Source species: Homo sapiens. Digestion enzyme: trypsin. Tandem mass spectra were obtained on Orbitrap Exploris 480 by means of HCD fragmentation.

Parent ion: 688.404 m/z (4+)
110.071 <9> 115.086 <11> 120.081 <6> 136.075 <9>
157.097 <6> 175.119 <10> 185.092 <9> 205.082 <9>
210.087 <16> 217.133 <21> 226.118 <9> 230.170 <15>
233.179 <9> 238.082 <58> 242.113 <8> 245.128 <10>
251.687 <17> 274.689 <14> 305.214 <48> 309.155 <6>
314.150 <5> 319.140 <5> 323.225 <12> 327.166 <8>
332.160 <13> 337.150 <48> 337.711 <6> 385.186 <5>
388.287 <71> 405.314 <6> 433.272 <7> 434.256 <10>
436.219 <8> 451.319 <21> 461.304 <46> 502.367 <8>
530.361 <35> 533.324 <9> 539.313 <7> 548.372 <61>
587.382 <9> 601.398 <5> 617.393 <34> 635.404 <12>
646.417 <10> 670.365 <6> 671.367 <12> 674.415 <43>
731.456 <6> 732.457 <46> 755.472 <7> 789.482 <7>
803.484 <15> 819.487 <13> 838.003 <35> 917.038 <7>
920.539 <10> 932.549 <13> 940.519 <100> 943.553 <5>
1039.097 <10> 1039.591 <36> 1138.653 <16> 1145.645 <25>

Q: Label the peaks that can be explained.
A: 451.319 y1; 548.372 y2; 274.689 y2 2+; 635.404 y3; 732.457 y4; 819.487 y5; 920.539 y6; 1145.645 y8; 789.482 y9 2+; 838.003 y10 2+; 917.038 y12 2+; 1039.097 y14 2+; 242.113 b3; 674.415 b4; 337.711 b4 2+; 803.484 b10 2+; 530.361 y2-H2O; 617.393 y3-H2O; 646.417 a4; 309.155 int PQT-H2O; 314.150 int PFS-H2O; 327.166 int PQT; 332.160 int PFS; 587.382 int GPK(+304.21); 601.398 int APK(+304.21); 755.472 int PK(+304.21)PQ; 932.549 int PK(+304.21)PFSA; 943.553 int PK(+304.21)PQTS; 120.081 imm. F; 305.214 intact tag

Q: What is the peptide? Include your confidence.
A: {"SGPK(+304.21)PFSAPK(+304.21)PQTSPSPK(+304.21)": "99%"}